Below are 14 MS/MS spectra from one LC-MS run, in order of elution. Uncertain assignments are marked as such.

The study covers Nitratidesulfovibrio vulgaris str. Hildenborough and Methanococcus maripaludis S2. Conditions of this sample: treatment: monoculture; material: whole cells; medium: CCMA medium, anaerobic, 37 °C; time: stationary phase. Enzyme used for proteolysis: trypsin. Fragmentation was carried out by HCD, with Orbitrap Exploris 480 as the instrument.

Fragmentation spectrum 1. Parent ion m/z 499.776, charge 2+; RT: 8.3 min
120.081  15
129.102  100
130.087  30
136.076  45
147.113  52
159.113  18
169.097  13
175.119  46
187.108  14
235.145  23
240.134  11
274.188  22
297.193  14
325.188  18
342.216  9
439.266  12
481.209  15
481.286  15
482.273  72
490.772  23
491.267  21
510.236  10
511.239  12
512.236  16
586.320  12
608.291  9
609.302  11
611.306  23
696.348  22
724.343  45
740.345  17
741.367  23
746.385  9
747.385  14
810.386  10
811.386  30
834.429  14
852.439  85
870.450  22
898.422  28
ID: FDRTGFKK
Match confidence: less likely
Could also be: n/a
Fragment ions:
120.081  15 Imm-F
129.102  100 y1-H2O
130.087  30 y1-NH3
136.076  45 ?
147.113  52 y1
159.113  18 ?
169.097  13 ?
175.119  46 ?
187.108  14 ?
235.145  23 ?
240.134  11 ?
274.188  22 ?
297.193  14 ?
325.188  18 ?
342.216  9 ?
439.266  12 ?
481.209  15 ?
481.286  15 ?
482.273  72 ?
490.772  23 parent-H2O²⁺
491.267  21 parent-NH3²⁺
510.236  10 ?
511.239  12 ?
512.236  16 ?
586.320  12 ?
608.291  9 ?
609.302  11 ?
611.306  23 ?
696.348  22 a6
724.343  45 b6
740.345  17 ?
741.367  23 ?
746.385  9 ?
747.385  14 ?
810.386  10 ?
811.386  30 ?
834.429  14 b7-H2O
852.439  85 b7
870.450  22 ?
898.422  28 ?

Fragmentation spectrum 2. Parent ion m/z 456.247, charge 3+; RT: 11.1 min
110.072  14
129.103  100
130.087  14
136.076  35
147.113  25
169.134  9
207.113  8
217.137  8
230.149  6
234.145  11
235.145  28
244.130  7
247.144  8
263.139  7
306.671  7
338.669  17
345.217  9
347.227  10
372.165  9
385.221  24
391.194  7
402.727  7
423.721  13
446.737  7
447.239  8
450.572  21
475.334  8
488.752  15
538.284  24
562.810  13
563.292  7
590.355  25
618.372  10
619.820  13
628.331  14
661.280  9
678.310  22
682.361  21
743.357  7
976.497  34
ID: no peptide assigned

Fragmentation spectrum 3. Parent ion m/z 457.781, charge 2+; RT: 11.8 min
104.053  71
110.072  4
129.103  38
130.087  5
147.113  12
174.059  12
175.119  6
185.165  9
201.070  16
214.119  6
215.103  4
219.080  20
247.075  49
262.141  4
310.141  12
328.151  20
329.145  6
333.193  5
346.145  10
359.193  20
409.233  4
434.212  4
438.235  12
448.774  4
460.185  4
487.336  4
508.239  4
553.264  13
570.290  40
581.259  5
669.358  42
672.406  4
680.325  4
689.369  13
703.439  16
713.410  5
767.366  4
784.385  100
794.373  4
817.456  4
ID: not identified
Part of the spectrum fits: MDVNPPDK, charge 2, m/z 458.22; its peaks: y1 (147.113) | b2 (247.075) | y2 (262.141) | b3 (346.145) | y3 (359.193) | b4 (460.185) | y5 (570.290) | y6 (669.358) | y7 (784.385)

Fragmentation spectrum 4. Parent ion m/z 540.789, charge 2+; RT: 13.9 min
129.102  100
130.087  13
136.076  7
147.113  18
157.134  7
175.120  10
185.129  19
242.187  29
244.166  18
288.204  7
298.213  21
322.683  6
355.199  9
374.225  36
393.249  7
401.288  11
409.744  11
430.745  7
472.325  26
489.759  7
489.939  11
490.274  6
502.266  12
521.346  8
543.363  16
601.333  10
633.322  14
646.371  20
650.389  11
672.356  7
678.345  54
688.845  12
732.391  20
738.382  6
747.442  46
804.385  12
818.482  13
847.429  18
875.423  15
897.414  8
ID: GYKVEISER
Match confidence: highly likely
Could also be: n/a
Modifications: none; Formula: C47H77N13O16
Fragment ions:
129.102  100 ?
130.087  13 ?
136.076  7 Imm-Y
147.113  18 ?
157.134  7 ?
175.120  10 y1
185.129  19 ?
242.187  29 ?
244.166  18 ?
288.204  7 ?
298.213  21 ?
322.683  6 ?
355.199  9 ?
374.225  36 ?
393.249  7 ?
401.288  11 ?
409.744  11 ?
430.745  7 y7²⁺
472.325  26 ?
489.759  7 ?
489.939  11 ?
490.274  6 ?
502.266  12 ?
521.346  8 ?
543.363  16 ?
601.333  10 ?
633.322  14 y5
646.371  20 ?
650.389  11 ?
672.356  7 ?
678.345  54 ?
688.845  12 ?
732.391  20 y6
738.382  6 ?
747.442  46 ?
804.385  12 ?
818.482  13 ?
847.429  18 ?
875.423  15 ?
897.414  8 ?

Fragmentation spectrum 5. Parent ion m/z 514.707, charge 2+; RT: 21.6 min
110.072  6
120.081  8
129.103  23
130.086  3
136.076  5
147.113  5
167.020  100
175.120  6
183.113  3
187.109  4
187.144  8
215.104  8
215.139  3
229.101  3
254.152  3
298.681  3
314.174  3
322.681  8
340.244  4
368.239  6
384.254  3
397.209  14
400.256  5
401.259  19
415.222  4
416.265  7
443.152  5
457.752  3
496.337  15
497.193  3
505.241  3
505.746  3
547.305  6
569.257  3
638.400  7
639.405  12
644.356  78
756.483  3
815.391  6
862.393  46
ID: not identified

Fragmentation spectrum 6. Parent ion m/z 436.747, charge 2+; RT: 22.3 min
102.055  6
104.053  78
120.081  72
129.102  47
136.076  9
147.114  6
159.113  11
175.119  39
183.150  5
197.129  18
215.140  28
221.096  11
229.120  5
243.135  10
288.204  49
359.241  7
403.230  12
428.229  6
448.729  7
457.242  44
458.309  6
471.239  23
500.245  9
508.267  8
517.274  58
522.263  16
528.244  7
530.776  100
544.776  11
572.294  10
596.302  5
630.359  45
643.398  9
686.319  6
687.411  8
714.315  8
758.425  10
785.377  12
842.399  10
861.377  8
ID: ELINDLR
Match confidence: highly likely
Could also be: n/a
Modifications: none; Formula: C37H65N11O13
Fragment ions:
102.055  6 a1
104.053  78 ?
120.081  72 ?
129.102  47 ?
136.076  9 ?
147.114  6 ?
159.113  11 ?
175.119  39 y1
183.150  5 ?
197.129  18 ?
215.140  28 a2
221.096  11 ?
229.120  5 ?
243.135  10 b2
288.204  49 y2
359.241  7 ?
403.230  12 y3
428.229  6 parent-NH3²⁺
448.729  7 ?
457.242  44 ?
458.309  6 ?
471.239  23 ?
500.245  9 y4-NH3
508.267  8 ?
517.274  58 y4
522.263  16 ?
528.244  7 ?
530.776  100 ?
544.776  11 ?
572.294  10 ?
596.302  5 ?
630.359  45 y5
643.398  9 ?
686.319  6 ?
687.411  8 ?
714.315  8 ?
758.425  10 ?
785.377  12 ?
842.399  10 ?
861.377  8 ?

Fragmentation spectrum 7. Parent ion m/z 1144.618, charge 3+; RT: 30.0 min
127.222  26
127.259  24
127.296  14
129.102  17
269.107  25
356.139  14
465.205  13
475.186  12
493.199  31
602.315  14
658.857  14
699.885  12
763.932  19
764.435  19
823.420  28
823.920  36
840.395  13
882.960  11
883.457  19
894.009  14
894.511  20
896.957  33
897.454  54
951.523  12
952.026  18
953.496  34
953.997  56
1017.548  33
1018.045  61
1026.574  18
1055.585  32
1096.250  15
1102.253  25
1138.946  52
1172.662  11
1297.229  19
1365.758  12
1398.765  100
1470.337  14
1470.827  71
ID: MHSHPLHHLLIVDDFLKPEEAGTLRVEGIK
Match confidence: about even
Could also be: MHSHPLHHLLIVDDFLKPEEAGTLRVDAIK (about even)
More than one peptide fits the precursor and some of the fragments.
Fragment ions under the best match:
127.222  26 ?
127.259  24 ?
127.296  14 ?
129.102  17 y1-H2O
269.107  25 b2
356.139  14 b3
465.205  13 a4
475.186  12 b4-H2O
493.199  31 b4
602.315  14 b10²⁺
658.857  14 b11²⁺
699.885  12 y13²⁺
763.932  19 y14²⁺
764.435  19 y14²⁺ 13C
823.420  28 b14²⁺
823.920  36 b14²⁺ 13C
840.395  13 b7
882.960  11 ?
883.457  19 ?
894.009  14 y16²⁺
894.511  20 y16²⁺ 13C
896.957  33 b15²⁺
897.454  54 b15²⁺ 13C
951.523  12 y17²⁺
952.026  18 y17²⁺ 13C
953.496  34 b16²⁺
953.997  56 b16²⁺ 13C
1017.548  33 b17²⁺
1018.045  61 b17²⁺ 13C
1026.574  18 ?
1055.585  32 ?
1096.250  15 ?
1102.253  25 ?
1138.946  52 parent-NH3³⁺
1172.662  11 y11
1297.229  19 ?
1365.758  12 ?
1398.765  100 y13
1470.337  14 y26²⁺
1470.827  71 ?

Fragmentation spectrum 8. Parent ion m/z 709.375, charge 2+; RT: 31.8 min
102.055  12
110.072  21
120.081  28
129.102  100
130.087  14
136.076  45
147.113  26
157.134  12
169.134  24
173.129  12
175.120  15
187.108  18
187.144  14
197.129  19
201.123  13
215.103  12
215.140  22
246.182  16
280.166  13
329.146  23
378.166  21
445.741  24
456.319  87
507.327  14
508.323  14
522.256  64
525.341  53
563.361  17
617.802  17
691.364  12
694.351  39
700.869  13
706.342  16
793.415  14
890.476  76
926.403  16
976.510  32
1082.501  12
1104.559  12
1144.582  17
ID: DVNLGGGLGIPYDK
Match confidence: more likely than not
Could also be: n/a
Fragment ions:
102.055  12 ?
110.072  21 ?
120.081  28 ?
129.102  100 y1-H2O
130.087  14 y1-NH3
136.076  45 Imm-Y
147.113  26 y1
157.134  12 ?
169.134  24 ?
173.129  12 ?
175.120  15 ?
187.108  18 a2
187.144  14 ?
197.129  19 ?
201.123  13 ?
215.103  12 b2
215.140  22 ?
246.182  16 ?
280.166  13 ?
329.146  23 b3
378.166  21 ?
445.741  24 ?
456.319  87 ?
507.327  14 ?
508.323  14 ?
522.256  64 y4
525.341  53 ?
563.361  17 ?
617.802  17 ?
691.364  12 ?
694.351  39 ?
700.869  13 ?
706.342  16 ?
793.415  14 ?
890.476  76 ?
926.403  16 ?
976.510  32 y10
1082.501  12 ?
1104.559  12 ?
1144.582  17 ?

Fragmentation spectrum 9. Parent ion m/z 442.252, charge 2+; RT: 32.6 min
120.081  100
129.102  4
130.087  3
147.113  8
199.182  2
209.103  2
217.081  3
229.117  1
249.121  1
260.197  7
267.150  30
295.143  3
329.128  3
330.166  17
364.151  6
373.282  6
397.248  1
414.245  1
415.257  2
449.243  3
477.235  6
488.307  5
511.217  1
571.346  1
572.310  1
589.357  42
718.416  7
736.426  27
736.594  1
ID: FFTDLIK
Match confidence: almost certain
Could also be: n/a
Modifications: none; Formula: C44H66N8O11
Fragment ions:
120.081  100 Imm-F
129.102  4 y1-H2O
130.087  3 y1-NH3
147.113  8 y1
199.182  2 ?
209.103  2 ?
217.081  3 internal TD
229.117  1 internal DL
249.121  1 internal FT
260.197  7 y2
267.150  30 a2
295.143  3 b2
329.128  3 ?
330.166  17 internal TDL
364.151  6 internal FTD
373.282  6 y3
397.248  1 ?
414.245  1 ?
415.257  2 ?
449.243  3 ?
477.235  6 internal FTDL
488.307  5 y4
511.217  1 b4
571.346  1 y5-H2O
572.310  1 ?
589.357  42 y5
718.416  7 y6-H2O
736.426  27 y6
736.594  1 ?

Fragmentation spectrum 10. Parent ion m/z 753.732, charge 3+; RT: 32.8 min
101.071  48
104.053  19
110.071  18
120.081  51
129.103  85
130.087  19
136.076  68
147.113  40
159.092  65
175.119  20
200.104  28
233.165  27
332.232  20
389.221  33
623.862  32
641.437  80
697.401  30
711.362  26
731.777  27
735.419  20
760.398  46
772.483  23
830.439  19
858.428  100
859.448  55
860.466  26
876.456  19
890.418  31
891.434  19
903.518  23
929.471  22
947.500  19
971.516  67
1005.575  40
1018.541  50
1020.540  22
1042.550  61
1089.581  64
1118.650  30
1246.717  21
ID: no peptide assigned

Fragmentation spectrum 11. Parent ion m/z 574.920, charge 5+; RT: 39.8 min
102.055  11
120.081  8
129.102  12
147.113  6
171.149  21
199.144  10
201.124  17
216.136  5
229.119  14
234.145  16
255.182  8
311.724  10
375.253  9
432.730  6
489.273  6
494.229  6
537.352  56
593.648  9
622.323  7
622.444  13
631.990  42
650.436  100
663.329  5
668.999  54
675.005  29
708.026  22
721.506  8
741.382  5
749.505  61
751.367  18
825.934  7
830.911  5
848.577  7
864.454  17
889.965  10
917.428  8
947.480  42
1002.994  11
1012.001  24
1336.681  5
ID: no peptide assigned

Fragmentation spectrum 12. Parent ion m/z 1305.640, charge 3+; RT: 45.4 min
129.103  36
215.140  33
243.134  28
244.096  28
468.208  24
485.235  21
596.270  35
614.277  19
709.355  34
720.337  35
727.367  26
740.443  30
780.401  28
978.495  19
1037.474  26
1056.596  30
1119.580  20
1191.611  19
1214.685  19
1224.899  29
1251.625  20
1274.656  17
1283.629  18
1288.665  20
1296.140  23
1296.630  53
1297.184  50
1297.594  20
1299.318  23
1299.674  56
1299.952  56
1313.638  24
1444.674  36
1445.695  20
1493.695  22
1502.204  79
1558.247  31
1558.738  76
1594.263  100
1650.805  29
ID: unknown

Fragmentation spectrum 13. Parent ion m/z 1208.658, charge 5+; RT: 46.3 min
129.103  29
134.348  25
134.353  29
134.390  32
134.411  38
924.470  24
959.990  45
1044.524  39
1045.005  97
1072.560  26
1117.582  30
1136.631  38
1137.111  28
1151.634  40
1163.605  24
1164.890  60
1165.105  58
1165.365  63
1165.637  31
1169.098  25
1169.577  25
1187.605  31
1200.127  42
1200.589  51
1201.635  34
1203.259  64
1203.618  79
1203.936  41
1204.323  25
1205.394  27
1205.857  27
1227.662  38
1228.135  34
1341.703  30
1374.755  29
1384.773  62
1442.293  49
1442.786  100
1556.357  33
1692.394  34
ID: none found

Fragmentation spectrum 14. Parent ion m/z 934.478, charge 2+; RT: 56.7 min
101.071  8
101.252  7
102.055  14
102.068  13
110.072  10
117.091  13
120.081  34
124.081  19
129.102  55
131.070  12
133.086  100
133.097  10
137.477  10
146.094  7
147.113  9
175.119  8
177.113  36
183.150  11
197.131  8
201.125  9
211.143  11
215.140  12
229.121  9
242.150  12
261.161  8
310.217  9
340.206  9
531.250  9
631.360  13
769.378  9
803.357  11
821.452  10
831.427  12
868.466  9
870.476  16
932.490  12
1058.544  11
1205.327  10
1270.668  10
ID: no confident match